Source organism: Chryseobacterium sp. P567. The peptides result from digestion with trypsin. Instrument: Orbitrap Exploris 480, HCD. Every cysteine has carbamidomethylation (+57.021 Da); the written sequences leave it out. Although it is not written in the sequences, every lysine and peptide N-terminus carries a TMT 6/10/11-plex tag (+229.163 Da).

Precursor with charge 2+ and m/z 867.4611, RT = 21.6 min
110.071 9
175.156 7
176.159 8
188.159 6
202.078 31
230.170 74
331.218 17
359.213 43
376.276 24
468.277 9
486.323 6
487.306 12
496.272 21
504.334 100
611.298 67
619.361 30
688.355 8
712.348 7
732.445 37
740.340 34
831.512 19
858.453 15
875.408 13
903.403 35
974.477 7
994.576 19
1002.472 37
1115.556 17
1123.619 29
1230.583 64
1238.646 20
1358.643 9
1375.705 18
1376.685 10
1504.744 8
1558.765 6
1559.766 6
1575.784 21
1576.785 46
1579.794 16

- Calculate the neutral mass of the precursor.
  From (m/z − 1.00728) × 2 we get 1732.908 Da.

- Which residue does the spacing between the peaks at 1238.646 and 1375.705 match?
  The step is 137.059; histidine (H) has residue mass 137.059 and matches it.

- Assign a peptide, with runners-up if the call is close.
  EHDEYVLDQK (0.99)

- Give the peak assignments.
  110.071 -> imm. H, 230.170 -> cleaved tag, 331.218 -> a1, 359.213 -> b1, 376.276 -> y1, 468.277 -> a2, 486.323 -> y2-H2O, 487.306 -> y2-NH3, 496.272 -> b2, 504.334 -> y2, 611.298 -> b3, 619.361 -> y3, 688.355 -> y9^2, 712.348 -> a4, 732.445 -> y4, 740.340 -> b4, 831.512 -> y5, 858.453 -> prec-H2O^2, 875.408 -> a5, 903.403 -> b5, 974.477 -> a6, 994.576 -> y6, 1002.472 -> b6, 1115.556 -> b7, 1123.619 -> y7, 1230.583 -> b8, 1238.646 -> y8, 1358.643 -> b9, 1375.705 -> y9

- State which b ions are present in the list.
  b1, b2, b3, b4, b5, b6, b7, b8 and b9.

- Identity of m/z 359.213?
  That's b1 at m/z 359.213, in other words the first residue (E), charge 1+.

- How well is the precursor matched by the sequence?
  Calculated m/z: 867.4592; error: +2.2 ppm.